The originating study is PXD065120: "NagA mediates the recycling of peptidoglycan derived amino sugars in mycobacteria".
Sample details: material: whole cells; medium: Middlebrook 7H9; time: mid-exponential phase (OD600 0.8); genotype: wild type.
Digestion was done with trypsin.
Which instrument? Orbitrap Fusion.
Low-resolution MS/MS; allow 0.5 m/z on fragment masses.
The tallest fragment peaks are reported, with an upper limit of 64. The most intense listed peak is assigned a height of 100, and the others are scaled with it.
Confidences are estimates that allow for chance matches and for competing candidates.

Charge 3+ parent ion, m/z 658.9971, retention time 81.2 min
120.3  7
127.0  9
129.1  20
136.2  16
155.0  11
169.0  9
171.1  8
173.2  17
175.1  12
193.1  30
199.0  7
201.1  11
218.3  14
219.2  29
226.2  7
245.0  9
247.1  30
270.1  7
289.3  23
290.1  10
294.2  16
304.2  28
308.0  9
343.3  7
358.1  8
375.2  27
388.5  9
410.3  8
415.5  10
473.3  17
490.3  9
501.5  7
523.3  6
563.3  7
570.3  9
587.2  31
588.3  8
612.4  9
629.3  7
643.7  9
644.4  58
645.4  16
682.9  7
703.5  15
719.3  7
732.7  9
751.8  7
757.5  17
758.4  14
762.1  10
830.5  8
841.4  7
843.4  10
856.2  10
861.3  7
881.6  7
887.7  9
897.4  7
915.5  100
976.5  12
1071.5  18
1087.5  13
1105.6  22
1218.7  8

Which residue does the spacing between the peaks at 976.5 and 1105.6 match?
Subtraction gives 129.1, which matches the residue mass of glutamate (E) (129.0).

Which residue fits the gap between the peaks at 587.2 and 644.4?
The gap equals 57.2 and corresponds to glycine (G), which has a residue mass of 57.0.

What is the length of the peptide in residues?
Residues: 17.

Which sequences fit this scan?
EAFEREVDELIGPDVTR
ID confidence: secure

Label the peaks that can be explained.
644.4 [y6] | 587.2 [y5] | 375.2 [y3] | 1105.6 [b9] | 757.5 [y7] | 473.3 [y4-NH3] | 294.2 [y5²⁺] | 645.4 [y6 13C] | 1087.5 [b9-H2O] | 175.1 [y1] | 976.5 [b8] | 201.1 [b2] | 843.4 [b7-H2O] | 570.3 [y5-NH3] | 490.3 [y4] | 1218.7 [b10] | 588.3 [y5 13C] | 120.3 [imm. F] | 841.4 [b15-H2O²⁺] | 861.3 [b7]